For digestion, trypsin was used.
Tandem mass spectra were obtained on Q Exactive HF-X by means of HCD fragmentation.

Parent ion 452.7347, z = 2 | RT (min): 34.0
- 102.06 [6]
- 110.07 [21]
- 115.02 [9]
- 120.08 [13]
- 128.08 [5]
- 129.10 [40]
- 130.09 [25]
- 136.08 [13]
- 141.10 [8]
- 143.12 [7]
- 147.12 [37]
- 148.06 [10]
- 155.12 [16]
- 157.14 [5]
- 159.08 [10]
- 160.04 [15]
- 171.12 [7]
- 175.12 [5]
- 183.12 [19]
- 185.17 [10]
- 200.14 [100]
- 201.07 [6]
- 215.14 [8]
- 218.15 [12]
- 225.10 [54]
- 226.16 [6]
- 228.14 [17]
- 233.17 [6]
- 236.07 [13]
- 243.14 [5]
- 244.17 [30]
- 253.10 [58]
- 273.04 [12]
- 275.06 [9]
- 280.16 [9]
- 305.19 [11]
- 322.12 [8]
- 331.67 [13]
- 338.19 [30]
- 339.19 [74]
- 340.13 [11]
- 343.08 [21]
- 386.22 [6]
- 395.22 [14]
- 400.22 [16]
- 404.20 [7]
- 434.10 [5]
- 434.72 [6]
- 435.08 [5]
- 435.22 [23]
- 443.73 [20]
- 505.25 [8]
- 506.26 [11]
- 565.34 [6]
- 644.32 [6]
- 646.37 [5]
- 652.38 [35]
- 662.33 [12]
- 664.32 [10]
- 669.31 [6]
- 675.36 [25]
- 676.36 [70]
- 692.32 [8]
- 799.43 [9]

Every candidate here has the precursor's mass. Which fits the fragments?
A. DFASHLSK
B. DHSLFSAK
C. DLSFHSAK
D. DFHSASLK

B. b and y ions that find a matching peak: 2 for A, 8 for B, 4 for C and 2 for D.

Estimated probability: 99%
Annotated peaks:
110.07: imm(H)
120.08: imm(F)
129.10: y1-H2O+
130.09: y1-NH3+
147.12: y1+
200.14: y2-H2O+
218.15: y2+
225.10: a2+
253.10: b2+
305.19: y3+
322.12: b3-H2O+
338.19: HSL internal
340.13: b3+
386.22: y7-H2O++
395.22: y7++
443.73: parent-H2O++
565.34: y5+
652.38: y6+
669.31: b6-H2O+